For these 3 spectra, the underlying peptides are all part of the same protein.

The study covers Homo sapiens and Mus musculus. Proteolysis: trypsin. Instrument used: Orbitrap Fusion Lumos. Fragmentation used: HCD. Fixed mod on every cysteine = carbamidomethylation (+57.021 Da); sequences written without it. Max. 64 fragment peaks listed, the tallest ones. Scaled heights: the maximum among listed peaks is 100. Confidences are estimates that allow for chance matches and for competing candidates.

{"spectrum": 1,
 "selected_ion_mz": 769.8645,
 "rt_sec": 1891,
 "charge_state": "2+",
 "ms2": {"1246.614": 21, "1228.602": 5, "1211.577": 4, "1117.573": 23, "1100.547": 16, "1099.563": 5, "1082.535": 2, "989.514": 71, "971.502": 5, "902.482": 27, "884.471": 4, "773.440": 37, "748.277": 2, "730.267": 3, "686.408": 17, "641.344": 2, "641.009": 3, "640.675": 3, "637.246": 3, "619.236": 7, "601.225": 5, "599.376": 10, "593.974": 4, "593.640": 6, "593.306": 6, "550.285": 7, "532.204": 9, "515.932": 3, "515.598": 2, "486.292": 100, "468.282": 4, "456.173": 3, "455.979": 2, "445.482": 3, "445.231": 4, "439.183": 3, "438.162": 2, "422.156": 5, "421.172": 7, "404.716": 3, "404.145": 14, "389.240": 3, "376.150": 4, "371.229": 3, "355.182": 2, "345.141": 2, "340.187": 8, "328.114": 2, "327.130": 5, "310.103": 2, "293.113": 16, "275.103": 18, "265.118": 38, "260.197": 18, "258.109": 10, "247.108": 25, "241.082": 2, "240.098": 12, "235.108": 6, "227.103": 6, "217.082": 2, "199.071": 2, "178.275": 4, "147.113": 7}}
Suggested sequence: EYEQSESSLPELK - confident
Identified fragments:
y(1): 147.113
internal SE-H2O: 199.071
internal SE: 217.082
internal PE: 227.103
internal EQ-H2O: 240.098
internal EQ: 258.109
y(2): 260.197
a(2): 265.118
b(2)-H2O: 275.103
b(2): 293.113
internal EQS-H2O: 327.130
internal LPE: 340.187
internal EQS: 345.141
y(3)-H2O: 371.229
y(3): 389.240
b(3)-H2O: 404.145
internal YEQ: 421.172
b(3): 422.156
y(4)-H2O: 468.282
y(4): 486.292
b(4)-H2O: 532.204
y(10)-H2O(2+): 550.285
y(5): 599.376
b(5)-H2O: 619.236
b(5): 637.246
y(6): 686.408
b(6)-H2O: 748.277
y(7): 773.440
y(8)-H2O: 884.471
y(8): 902.482
y(9)-H2O: 971.502
y(9): 989.514
y(10)-H2O: 1099.563
y(10)-NH3: 1100.547
y(10): 1117.573
y(11)-H2O: 1228.602
y(11): 1246.614

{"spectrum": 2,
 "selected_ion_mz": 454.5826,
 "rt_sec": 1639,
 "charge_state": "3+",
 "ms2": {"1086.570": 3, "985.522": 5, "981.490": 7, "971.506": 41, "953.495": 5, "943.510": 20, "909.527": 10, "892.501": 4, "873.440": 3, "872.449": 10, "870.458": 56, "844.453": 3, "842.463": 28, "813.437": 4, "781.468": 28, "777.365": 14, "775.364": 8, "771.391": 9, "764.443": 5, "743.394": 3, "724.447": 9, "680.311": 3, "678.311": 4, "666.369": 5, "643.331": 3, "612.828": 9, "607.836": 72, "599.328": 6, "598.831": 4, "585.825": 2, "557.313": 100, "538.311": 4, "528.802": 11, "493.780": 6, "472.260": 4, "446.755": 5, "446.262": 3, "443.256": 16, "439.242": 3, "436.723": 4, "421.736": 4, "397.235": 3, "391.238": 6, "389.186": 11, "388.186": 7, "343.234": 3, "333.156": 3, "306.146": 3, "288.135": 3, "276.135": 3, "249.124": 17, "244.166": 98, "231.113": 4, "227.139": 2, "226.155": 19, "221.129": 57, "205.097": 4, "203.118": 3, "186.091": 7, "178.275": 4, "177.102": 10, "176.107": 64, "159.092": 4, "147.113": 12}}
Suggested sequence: FTGFQGPRQVPK - confident
Identified fragments:
y(1): 147.113
internal GF-CO: 177.102
internal GF: 205.097
a(2): 221.129
y(2)-H2O: 226.155
y(2)-NH3: 227.139
b(2)-H2O: 231.113
y(2): 244.166
b(2): 249.124
internal FQ: 276.135
b(3)-H2O: 288.135
b(3): 306.146
internal GFQ: 333.156
y(3): 343.234
y(7)(2+): 391.238
internal QGPR: 439.242
y(8)-NH3(2+): 446.755
y(9)(2+): 528.802
y(10)(2+): 557.313
y(11)-H2O(2+): 598.831
y(11)-NH3(2+): 599.328
y(11)(2+): 607.836
y(6): 724.447
y(7)-NH3: 764.443
y(7): 781.468
b(8)-H2O: 873.440
y(8)-NH3: 892.501
y(8): 909.527

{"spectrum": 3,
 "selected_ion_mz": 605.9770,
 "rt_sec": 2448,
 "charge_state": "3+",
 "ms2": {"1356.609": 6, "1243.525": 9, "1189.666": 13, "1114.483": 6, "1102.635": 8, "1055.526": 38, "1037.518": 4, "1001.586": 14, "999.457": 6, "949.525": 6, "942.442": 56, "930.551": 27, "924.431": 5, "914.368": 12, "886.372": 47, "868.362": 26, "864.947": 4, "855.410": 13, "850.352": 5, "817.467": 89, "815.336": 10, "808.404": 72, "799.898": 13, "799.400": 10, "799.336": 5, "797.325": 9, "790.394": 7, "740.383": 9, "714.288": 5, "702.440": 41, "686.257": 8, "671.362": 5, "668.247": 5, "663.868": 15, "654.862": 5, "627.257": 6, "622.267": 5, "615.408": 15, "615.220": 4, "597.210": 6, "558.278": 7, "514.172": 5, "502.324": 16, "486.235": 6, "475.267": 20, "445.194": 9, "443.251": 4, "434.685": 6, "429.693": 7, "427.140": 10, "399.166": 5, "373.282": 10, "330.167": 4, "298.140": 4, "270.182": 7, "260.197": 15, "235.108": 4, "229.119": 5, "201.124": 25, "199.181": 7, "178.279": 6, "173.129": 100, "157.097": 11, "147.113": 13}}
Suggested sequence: SLCEHSTALDSLEILK - confident
Identified fragments:
y(1): 147.113
a(2): 173.129
b(2): 201.124
internal LD: 229.119
y(2): 260.197
internal SLE: 330.167
y(3): 373.282
b(7)-H2O(2+): 399.166
internal CEH: 427.140
b(8)-H2O(2+): 434.685
internal SLEI: 443.251
internal DSLE: 445.194
y(4): 502.324
internal CEHS: 514.172
y(5): 615.408
b(5): 627.257
y(12)-H2O(2+): 654.862
y(12)(2+): 663.868
y(6): 702.440
b(6): 714.288
b(7)-H2O: 797.325
y(14)-H2O(2+): 799.400
y(14)-NH3(2+): 799.898
y(14)(2+): 808.404
b(7): 815.336
y(7): 817.467
y(15)(2+): 864.947
b(8)-H2O: 868.362
b(8): 886.372
y(8): 930.551
b(9): 999.457
y(9): 1001.586
y(10): 1102.635
b(10): 1114.483
y(11): 1189.666

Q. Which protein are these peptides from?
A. 5'-3' DNA helicase ZGRF1 (ZGRF1, Q86YA3, Homo sapiens).